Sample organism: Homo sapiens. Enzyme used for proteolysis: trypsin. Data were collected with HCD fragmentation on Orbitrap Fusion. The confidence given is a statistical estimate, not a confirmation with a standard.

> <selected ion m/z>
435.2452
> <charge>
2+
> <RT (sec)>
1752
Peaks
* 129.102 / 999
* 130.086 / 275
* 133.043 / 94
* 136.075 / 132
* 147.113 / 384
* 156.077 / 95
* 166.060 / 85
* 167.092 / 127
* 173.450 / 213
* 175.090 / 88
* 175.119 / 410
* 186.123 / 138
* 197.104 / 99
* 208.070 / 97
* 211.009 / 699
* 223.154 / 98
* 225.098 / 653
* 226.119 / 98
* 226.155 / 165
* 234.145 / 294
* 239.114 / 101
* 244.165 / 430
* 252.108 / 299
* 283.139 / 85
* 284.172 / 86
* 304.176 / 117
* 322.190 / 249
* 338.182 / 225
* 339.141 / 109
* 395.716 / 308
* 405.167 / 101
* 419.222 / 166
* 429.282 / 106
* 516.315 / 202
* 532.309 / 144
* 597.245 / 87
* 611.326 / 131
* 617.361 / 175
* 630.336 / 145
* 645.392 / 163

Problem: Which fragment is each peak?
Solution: 129.102 y1-H2O, 130.086 y1-NH3, 147.113 y1, 197.104 a2, 225.098 b2, 338.182 b3, 419.222 y4, 532.309 y5, 645.392 y6

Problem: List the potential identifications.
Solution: SHIITGNK [98%]

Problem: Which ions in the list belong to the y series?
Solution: y1, y4, y5 and y6.

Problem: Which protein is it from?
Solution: Cell division cycle 7-related protein kinase (CDC7, O00311), residues 228 to 235.

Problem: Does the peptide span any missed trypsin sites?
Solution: There are none.